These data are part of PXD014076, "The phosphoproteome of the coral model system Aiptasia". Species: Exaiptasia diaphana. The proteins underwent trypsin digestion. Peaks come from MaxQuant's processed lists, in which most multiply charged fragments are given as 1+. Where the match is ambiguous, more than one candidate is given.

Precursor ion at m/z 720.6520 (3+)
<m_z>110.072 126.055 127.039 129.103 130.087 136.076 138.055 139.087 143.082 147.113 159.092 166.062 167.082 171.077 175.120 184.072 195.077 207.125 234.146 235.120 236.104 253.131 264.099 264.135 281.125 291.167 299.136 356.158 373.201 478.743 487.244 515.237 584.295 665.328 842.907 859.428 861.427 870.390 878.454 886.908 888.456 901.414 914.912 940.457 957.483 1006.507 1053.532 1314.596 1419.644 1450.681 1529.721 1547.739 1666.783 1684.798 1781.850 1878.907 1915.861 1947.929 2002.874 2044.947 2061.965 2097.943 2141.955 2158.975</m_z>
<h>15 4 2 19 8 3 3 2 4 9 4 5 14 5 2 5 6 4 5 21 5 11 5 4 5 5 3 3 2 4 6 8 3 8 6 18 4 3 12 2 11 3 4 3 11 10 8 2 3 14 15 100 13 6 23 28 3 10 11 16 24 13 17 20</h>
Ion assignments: 147.113 (y1 +K); 234.146 (y2 +S); 291.167 (y3 +G); 665.328 (y6 +PNY); 878.454 (y8 +GR); 1006.507 (y9 +Q); 1450.681 (y13); 1547.739 (y14 +P); 1684.798 (y15 +H); 842.907 (y15^2); 1781.850 (y16 +P); 1878.907 (y17 +P); 129.103 (y1-H2O); 130.087 (y1-NH3); 861.427 (y8-NH3); 1529.721 (y14-H2O); 1666.783 (y15-H2O); 1947.929 (y18-H3PO4); 184.072 (b2-H3PO4); 281.125 (b3-H3PO4); 515.237 (b5-H3PO4); 870.390 (b9-H3PO4); 914.912 (b17-H3PO4^2); 1915.861 (b18-H3PO4); 207.125 (internal PH-CO); 235.120 (internal PH); 356.158 (internal PSGN); 110.072 (H immonium); 136.076 (Y immonium); 159.092 (W immonium)
Assignment: NS(+79.97)PPHPSGNWQGRPNYGSK
Reliability: 0.99
Theoretical neutral mass: 2158.9334 Da | Bonds covered: 11 of 18 | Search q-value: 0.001 | From protein: Eukaryotic translation initiation factor 4 gamma 2 (A0A913YTS0) | Position in protein: 79-97 | Precursor neutral mass: 2158.934 Da